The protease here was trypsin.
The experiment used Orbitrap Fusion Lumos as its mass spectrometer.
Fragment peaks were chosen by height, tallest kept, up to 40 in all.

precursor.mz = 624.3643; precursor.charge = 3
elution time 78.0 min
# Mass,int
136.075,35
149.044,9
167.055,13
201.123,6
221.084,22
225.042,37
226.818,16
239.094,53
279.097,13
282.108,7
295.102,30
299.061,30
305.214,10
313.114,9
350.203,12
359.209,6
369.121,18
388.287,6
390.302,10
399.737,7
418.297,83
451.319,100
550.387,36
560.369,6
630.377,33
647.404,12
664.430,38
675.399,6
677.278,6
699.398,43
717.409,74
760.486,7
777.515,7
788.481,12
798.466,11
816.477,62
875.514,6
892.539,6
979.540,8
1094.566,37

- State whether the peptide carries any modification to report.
  Yes. The peptide carries the following: a TMTpro tag on the N-terminus and a TMTpro tag on K11.

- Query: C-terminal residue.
  Lysine [K].

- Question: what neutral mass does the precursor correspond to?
  It comes to 1870.071 Da, via (m/z − 1.00728) × 3.

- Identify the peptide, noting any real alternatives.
  - [TMTpro]-LPDSVYDLNVK[TMTpro] (confidence 0.99)

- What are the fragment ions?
  136.075 Imm-Y
279.097 internal YD
305.214 intact tag
390.302 a1
418.297 b1
451.319 y1
550.387 y2
630.377 b3
647.404 y3-17
664.430 y3
677.278 internal PDSVYD
699.398 b4-18
717.409 b4
760.486 y4-17
777.515 y4
788.481 a5
798.466 b5-18
816.477 b5
875.514 y5-17
892.539 y5
979.540 b6
1094.566 b7